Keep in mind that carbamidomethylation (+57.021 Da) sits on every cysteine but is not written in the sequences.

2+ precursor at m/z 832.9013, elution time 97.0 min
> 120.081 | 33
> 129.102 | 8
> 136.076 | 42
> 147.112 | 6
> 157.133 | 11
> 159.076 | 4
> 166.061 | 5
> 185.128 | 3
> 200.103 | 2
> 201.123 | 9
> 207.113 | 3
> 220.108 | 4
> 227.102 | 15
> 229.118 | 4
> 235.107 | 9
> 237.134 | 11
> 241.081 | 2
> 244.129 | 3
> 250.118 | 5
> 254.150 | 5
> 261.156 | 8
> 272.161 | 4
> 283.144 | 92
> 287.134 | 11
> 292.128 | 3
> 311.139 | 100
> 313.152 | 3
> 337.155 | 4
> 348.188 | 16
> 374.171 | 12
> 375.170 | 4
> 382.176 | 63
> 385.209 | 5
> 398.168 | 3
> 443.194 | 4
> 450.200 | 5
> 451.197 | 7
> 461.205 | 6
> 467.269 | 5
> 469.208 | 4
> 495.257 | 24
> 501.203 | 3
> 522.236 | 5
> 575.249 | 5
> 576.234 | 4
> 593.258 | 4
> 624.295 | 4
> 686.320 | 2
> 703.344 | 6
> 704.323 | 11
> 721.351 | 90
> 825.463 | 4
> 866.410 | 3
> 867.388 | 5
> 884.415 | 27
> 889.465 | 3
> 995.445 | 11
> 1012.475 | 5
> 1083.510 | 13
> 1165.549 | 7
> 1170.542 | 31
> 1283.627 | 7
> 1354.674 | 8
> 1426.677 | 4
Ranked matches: {"FYAISAQYPEFSNK": "confident"}
Molecular formula: C79H109N17O23; Precursor error: -0.1 ppm; Matched intensity: 87%; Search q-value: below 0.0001; Protein: Calreticulin (LOC100811997, I1NF03); Location: 81-94; Organism: Glycine max; Precursor neutral mass: 1663.788 Da; Order taken from the database: F1-Y2
Peak identities: imm. F at 120.08, y1-H2O at 129.10, imm. Y at 136.08, y1 at 147.11, AI-CO internal at 157.13, SA internal at 159.08, AI internal at 185.13, AQ internal at 200.10, IS internal at 201.12, YA-CO internal at 207.11, PE internal at 227.10, YA internal at 235.11, y2-NH3 at 244.13, AIS-H2O internal at 254.15, y2 at 261.16, AIS internal at 272.16, a2 at 283.14, SAQ internal at 287.13, QY internal at 292.13, b2 at 311.14, y3 at 348.19, PEF internal at 374.17, b3 at 382.18, SAQY internal at 450.20, PEFS internal at 461.21, b4 at 495.26, PEFSN internal at 575.25, y5 at 624.30, y6-H2O at 703.34, y6-NH3 at 704.32, y6 at 721.35, y7-H2O at 866.41, y7-NH3 at 867.39, y7 at 884.42, y8-NH3 at 995.45, y8 at 1012.48, y9 at 1083.51, b10 at 1170.54, y11 at 1283.63, y12 at 1354.67

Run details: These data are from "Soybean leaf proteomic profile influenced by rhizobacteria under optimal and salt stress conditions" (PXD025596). The analysed material came from Glycine max. Experimental condition: material: leaf; setting: growth chamber, vermiculite; time: 28 days after planting. The protein sample was treated with trypsin for digestion. The instrument in this experiment was Q Exactive HF.